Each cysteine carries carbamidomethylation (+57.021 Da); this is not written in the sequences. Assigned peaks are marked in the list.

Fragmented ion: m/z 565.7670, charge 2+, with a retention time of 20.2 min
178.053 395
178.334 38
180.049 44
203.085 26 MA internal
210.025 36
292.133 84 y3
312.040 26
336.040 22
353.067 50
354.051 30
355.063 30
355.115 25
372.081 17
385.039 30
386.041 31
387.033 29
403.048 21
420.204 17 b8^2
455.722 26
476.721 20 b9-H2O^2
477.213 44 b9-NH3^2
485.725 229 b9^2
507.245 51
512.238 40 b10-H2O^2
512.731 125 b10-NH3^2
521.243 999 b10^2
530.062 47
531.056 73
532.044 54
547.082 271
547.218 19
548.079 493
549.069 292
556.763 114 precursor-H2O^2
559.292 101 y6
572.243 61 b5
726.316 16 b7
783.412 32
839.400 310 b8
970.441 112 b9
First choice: GREDNPGIMAA, very high
Elemental formula: C45H75N15O17S
Mass error: +0.7 ppm
Cleavages seen: 5 of 10
Species: Staphylococcus aureus
Observed mass: 1129.519 Da
Peptide ends: one end was not made by the enzyme
Stretches of unproven order: G1-N5, P6-G7

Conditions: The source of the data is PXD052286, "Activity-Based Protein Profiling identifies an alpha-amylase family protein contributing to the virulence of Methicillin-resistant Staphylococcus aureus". Species: Staphylococcus aureus. Sample details: strain: USA300 JE2; material: cells; medium: tryptic soy agar with 100 mM MgCl2; time: 24 h growth; extract: streptavidin enrichment of probe-labelled proteins. enzyme=trypsin. Recorded with CID fragmentation (instrument: LTQ Orbitrap).